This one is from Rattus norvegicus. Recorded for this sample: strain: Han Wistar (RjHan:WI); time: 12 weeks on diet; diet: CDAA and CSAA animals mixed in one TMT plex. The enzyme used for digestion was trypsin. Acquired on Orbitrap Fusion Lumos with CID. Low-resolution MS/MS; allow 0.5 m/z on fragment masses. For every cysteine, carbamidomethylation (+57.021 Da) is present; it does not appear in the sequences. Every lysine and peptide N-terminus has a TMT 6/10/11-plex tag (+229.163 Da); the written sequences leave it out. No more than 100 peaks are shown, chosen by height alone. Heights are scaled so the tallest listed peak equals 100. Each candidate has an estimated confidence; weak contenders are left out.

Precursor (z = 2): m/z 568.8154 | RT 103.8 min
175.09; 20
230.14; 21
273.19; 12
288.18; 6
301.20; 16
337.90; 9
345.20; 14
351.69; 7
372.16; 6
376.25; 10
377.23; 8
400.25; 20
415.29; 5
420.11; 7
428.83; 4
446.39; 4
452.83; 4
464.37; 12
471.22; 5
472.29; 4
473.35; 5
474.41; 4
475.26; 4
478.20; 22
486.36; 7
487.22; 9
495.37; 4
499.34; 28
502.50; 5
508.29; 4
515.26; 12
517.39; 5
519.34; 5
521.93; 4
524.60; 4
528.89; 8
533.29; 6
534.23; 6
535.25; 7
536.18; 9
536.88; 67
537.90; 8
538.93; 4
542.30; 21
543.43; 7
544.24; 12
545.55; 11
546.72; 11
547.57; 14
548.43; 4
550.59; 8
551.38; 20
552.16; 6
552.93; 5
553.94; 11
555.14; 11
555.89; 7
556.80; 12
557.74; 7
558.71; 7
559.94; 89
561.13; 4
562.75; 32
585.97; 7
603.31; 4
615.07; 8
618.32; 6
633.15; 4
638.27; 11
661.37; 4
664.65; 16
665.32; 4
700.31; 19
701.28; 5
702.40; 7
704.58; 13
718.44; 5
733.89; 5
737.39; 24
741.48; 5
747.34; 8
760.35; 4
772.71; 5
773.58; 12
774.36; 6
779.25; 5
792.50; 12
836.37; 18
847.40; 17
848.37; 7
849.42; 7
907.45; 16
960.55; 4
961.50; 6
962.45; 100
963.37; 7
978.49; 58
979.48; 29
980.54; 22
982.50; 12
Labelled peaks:
962.45: b_7
559.94: precursor-18^2
499.34: b_3
737.39: y_6
551.38: y_4
400.25: b_2
175.09: y_1
700.31: b_5
836.37: y_7
847.40: b_6
301.20: b_1
273.19: a_1
638.27: y_5
963.37: b_7 iso1
848.37: b_6 iso1
372.16: a_2
534.23: y_4-17
533.29: y_4-18
701.28: b_5 iso1
471.22: a_3
Candidates:
* AVVSNFDR	0.99
Molecular formula: C47[13C]4H82N13[15N]O15; Calculated monoisotopic mass: 1135.6189 Da; Precursor mass error: -2.3 ppm; Intensity explained: 35%; Bonds covered: 7 of 7; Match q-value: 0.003; Species: Rattus norvegicus; Measured neutral mass: 1135.616 Da; Specificity: one end was not made by the enzyme; Order taken from the database: none